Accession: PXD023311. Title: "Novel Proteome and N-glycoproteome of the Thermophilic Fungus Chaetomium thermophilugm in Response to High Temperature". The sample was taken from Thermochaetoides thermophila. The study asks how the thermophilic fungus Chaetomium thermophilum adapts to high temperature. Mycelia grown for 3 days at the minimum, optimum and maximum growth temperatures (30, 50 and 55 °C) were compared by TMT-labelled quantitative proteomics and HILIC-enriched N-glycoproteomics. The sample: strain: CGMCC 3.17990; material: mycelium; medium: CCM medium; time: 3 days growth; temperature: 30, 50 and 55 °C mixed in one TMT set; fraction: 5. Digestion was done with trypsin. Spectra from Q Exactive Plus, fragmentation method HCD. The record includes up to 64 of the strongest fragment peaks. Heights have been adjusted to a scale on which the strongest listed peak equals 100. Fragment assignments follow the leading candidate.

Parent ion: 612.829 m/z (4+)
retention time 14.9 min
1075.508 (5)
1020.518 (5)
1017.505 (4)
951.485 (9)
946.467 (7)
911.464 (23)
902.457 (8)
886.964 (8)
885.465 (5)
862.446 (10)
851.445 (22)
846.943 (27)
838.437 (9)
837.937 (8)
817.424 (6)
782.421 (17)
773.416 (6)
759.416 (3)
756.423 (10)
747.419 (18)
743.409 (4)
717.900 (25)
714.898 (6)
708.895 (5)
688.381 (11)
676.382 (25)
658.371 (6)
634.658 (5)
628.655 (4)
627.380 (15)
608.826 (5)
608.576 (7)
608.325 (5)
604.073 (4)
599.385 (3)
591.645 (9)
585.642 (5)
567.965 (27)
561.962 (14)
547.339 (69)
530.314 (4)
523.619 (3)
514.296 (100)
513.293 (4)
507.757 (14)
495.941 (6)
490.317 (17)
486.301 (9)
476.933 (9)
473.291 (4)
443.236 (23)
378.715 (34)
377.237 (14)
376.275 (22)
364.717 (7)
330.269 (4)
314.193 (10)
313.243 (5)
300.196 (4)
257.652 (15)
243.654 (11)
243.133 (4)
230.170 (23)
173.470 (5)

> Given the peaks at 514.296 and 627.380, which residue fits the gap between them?
Gap of 113.084 observed, consistent with residue mass 113.084 for leucine or isoleucine (L/I).

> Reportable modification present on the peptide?
Yes. Reportable: a TMT 6/10/11-plex tag on the N-terminus, a TMT 6/10/11-plex tag on K8 and a TMT 6/10/11-plex tag on K16.

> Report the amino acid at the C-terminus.
Lysine (K)

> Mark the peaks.
376.275 y1 +K[TMT6plex]; 490.317 y2 +N; 547.339 y3 +G; 676.382 y4 +E; 747.419 y5 +A; 862.446 y6 +D; 1020.518 y8 +GT; 717.900 y10^2+ +GK[TMT6plex]; 782.421 y11^2+ +E; 846.943 y12^2+ +E; 911.464 y13^2+ +E; 377.237 b1 +[TMT6plex]-F; 514.296 b2 +H; 257.652 b2^2+; 627.380 b3 +I; 314.193 b3^2+; 756.423 b4 +E; 378.715 b4^2+; 885.465 b5 +E; 443.236 b5^2+; 507.757 b6^2+ +E; 714.898 b8^2+ +GK[TMT6plex]; 476.933 b8^3+; 743.409 b9^2+ +G; 495.941 b9^3+; 851.445 b11^2+ +TD; 567.965 b11^3+; 886.964 b12^2+ +A; 591.645 b12^3+; 951.485 b13^2+ +E; 634.658 b13^3+; 473.291 y2-17; 530.314 y3-17; 658.371 y4-18; 946.467 y7-17; 708.895 y10-18^2+; 773.416 y11-18^2+; 837.937 y12-18^2+; 838.437 y12-17^2+; 902.457 y13-18^2+; 486.301 a2; 599.385 a3; 608.325 parent-18^4+; 608.576 parent-17^4+; 243.133 int IE; 230.170 whole tag; 608.826 parent-17^4+ isotope

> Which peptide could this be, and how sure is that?
[TMT6plex]-FHIEEEGK[TMT6plex]GTDAEGNK[TMT6plex]
ID confidence: very strong, 99%
Could also be: none

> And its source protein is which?
Phosphoglycerate kinase (CTHT_0037370, G0S7X8, Chaetomium thermophilum), residues 124 to 139.

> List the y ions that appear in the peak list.
y1, y2, y3, y4, y5, y6, y8, y10, y11, y12 and y13.

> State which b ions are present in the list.
b1, b2, b3, b4, b5, b6, b8, b9, b11, b12 and b13.

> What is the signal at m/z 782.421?
The peak at m/z 782.421 is the ion y11^2+, which here means the last 11 residues (EGKGTDAEGNK), charge 2+.